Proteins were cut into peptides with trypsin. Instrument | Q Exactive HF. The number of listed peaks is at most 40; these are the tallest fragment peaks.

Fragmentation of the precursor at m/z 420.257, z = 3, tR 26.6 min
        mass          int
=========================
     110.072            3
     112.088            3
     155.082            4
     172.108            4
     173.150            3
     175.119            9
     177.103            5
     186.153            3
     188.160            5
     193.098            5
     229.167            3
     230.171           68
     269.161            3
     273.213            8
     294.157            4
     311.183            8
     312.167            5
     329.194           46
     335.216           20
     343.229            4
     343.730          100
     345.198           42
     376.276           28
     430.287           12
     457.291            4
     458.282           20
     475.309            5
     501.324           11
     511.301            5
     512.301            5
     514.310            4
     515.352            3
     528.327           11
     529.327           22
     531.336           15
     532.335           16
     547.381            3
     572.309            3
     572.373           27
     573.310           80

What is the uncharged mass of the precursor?
Subtract 1.00728 from the m/z and multiply the result by 3: 1257.749 Da.

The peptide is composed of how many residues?
The peptide is 7 residues long.

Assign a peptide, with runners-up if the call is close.
(tmt)-DLDPGRK(tmt)
Confidence: 0.90

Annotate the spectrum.
y1 (376.276); y4 2+ (343.730); b1 (345.198); b2 (458.282); b3 (573.310); y2-NH3 (515.352); y3-NH3 (572.373); y4-NH3 2+ (335.216); a2 (430.287); int. PG (155.082); int. PGR (311.183); imm. R-NH3 (112.088); whole tag (230.171)

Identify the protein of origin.
Tenascin XB (Tnxb, A0A5F8MPH8), residues 2474 to 2480; number of other genes with the same peptide: 1.

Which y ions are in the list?
y1 and y4.